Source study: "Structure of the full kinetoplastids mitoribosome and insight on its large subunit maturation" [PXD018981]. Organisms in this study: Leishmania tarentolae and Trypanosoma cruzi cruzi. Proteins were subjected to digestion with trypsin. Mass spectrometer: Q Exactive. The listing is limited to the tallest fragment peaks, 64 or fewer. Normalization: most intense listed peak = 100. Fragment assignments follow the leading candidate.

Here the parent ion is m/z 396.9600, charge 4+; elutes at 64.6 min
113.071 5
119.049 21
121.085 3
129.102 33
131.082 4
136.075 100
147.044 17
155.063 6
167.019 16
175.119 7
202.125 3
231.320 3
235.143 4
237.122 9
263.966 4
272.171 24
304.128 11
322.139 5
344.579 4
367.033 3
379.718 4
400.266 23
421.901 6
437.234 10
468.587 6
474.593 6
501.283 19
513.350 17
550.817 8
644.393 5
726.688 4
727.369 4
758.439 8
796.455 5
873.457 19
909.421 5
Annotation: y1 +R = 175.119, y2 +P = 272.171, y3 +K = 400.266, y4 +L = 513.350, y5 +M = 644.393, y6 +N = 758.439, y6^2 = 379.718, y7 +N(+0.98) = 873.457, y7^2 = 437.234, y8^2 +K = 501.283, y9^2 +V = 550.817, y10^3 +Y = 421.901, y12^3 +GT = 474.593, b3 +YGT = 322.139, b3-H2O = 304.128, imm. Y = 136.075
Sequence: YGTYVKN(+0.98)NMLKPR - 0.95
Modifications: deamidation on N7 | Monoisotopic mass: 1583.8130 Da | Intensity explained: 63% | Bond coverage: 11 of 12 | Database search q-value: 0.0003 | Observed mass: 1583.811 Da | Residues the ladder does not order: G2-T3